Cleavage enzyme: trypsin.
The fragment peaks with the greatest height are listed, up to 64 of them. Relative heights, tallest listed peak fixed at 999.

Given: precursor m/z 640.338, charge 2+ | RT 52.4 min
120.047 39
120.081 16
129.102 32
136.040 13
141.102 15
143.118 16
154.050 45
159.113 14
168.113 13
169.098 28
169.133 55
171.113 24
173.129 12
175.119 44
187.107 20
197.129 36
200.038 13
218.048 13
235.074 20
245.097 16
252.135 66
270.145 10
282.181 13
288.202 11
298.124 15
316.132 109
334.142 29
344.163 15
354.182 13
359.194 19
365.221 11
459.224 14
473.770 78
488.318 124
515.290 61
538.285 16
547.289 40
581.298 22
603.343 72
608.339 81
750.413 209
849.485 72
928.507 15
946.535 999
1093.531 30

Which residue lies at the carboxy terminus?
Residue: arginine (R).

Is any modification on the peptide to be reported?
Yes, the peptide is modified: oxidation on M3.

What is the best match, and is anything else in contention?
{"VSM(+15.99)PVFDTVIR": 0.99}

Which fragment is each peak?
120.08 immonium F; 159.11 a2; 169.10 b2-H2O; 169.13 PV-CO internal; 175.12 y1; 187.11 b2; 197.13 PV internal; 235.07 SM(+15.99) internal; 245.10 M(+15.99)P internal; 270.15 b3-CH4SO; 288.20 y2; 316.13 b3-H2O; 334.14 b3; 344.16 M(+15.99)PV internal; 459.22 PVFD internal; 473.77 y8(2+); 488.32 y4; 515.29 y9-CH4SO(2+); 538.29 y9-H2O(2+); 547.29 y9(2+); 603.34 y5; 608.34 precursor-CH4SO(2+); 750.41 y6; 849.49 y7; 946.54 y8